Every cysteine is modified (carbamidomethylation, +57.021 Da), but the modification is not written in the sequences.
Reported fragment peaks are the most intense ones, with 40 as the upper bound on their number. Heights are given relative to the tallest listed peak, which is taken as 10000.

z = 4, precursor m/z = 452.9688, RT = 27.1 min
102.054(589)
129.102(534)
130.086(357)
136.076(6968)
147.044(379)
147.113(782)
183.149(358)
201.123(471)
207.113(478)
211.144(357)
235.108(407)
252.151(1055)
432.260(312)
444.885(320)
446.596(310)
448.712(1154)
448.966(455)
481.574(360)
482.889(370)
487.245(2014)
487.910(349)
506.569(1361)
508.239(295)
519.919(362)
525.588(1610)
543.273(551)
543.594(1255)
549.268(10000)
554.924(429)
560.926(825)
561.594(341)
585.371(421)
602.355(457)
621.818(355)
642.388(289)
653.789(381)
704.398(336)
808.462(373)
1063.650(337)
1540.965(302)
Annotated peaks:
| m/z | ion |
|---|---|
| 147.113 | y1 |
| 432.260 | y3 |
| 252.151 | y4²⁺ |
| 487.245 | y12³⁺ |
| 525.588 | y13³⁺ |
| 549.268 | y14³⁺ |
| 235.108 | b2 |
| 653.789 | b11²⁺ |
| 554.924 | b14³⁺ |
| 129.102 | y1-H2O |
| 130.086 | y1-NH3 |
| 207.113 | a2 |
| 448.712 | prec-NH3⁴⁺ |
| 102.054 | Imm-E |
| 136.076 | Imm-Y |
| 448.966 | prec-NH3⁴⁺ M+1 |
Candidate peptides:
  YADERDRAEAEAREK (good)
Mods: none
Precursor mass error: +0.7 ppm
Protein: Myosin-11 (MYH11, P35749)
Organism: Homo sapiens

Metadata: The sample was sourced from Homo sapiens. The digesting enzyme was trypsin. Tandem mass spectra were obtained by HCD.